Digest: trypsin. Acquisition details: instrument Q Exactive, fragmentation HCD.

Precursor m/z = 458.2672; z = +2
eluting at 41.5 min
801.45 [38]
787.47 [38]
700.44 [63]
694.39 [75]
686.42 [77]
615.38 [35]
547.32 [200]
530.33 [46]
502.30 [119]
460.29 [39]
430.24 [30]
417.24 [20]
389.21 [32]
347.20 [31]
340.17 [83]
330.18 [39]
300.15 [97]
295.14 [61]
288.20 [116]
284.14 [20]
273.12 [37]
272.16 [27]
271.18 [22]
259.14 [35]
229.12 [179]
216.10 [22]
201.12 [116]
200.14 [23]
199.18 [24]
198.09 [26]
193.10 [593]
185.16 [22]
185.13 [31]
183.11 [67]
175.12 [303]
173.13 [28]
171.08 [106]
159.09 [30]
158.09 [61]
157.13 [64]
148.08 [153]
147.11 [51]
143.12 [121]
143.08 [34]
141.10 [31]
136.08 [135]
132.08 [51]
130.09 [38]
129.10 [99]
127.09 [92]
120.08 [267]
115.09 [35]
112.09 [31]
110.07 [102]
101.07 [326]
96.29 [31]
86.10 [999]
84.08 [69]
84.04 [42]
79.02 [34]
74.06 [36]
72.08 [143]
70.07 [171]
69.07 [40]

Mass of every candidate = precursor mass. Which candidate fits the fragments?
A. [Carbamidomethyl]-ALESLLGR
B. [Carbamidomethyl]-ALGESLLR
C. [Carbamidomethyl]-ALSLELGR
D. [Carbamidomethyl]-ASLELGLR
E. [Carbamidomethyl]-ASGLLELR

E, sequence [Carbamidomethyl]-ASGLLELR. The counts of b and y ions that match are 2 for A, 3 for B, 2 for C, 5 for D and 8 for E.

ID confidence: very likely, 85%
Matched peaks: 84.04 is Imm-E-H2O; 86.10 is Imm-L/I; 101.07 is a1; 112.09 is Imm-R-NH3; 158.09 is y1-NH3; 175.12 is y1; 198.09 is b2-H2O; 216.10 is b2; 271.18 is y2-NH3; 273.12 is b3; 288.20 is y2; 417.24 is y3; 530.33 is y4; 700.44 is y6; 787.47 is y7